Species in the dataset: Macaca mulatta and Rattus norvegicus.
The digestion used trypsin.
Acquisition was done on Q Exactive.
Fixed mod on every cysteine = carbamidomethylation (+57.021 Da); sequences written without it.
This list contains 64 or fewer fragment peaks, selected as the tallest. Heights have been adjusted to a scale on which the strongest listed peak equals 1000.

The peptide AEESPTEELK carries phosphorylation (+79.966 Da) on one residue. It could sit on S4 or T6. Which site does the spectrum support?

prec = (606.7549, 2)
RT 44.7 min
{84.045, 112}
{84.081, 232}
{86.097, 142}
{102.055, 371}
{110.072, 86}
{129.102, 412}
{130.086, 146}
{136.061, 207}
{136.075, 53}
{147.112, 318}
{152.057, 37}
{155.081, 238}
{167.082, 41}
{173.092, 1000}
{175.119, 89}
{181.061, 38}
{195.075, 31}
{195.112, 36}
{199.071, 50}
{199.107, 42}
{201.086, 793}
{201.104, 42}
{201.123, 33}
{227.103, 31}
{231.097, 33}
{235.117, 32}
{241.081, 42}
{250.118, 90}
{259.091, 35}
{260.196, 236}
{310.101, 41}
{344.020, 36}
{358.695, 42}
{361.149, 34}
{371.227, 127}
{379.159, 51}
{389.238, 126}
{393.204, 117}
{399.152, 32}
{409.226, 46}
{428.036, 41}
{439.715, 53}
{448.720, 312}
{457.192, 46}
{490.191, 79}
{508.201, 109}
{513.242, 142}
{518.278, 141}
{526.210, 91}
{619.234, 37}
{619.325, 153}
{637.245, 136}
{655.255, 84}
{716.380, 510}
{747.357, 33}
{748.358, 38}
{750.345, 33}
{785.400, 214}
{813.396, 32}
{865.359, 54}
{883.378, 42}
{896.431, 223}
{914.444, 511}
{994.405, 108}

The site of modification is S4; the peptide is AEES[+79.9663]PTEELK. With the modification on S4 there is a fit to y6++ at 358.695, y5 at 619.325 and y6 at 716.380; with it on T6 there is not.

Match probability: 0.99
Assignments: 84.05 is imm. E-H2O, 84.08 is imm. K-NH3, 86.10 is imm. L/I, 102.06 is imm. E, 129.10 is y1-H2O, 130.09 is y1-NH3, 147.11 is y1, 173.09 is a2, 199.11 is int PT, 201.09 is b2, 231.10 is int TE, 241.08 is int EE-H2O, 259.09 is int EE, 260.20 is y2, 358.70 is y6++, 371.23 is y3-H2O, 389.24 is y3, 393.20 is y7-H3PO4++, 399.15 is b4-H3PO4, 457.19 is int PTEE, 518.28 is y4, 619.33 is y5, 716.38 is y6, 785.40 is y7-H3PO4, 865.36 is y7-H2O, 883.38 is y7, 914.44 is y8-H3PO4, 994.41 is y8-H2O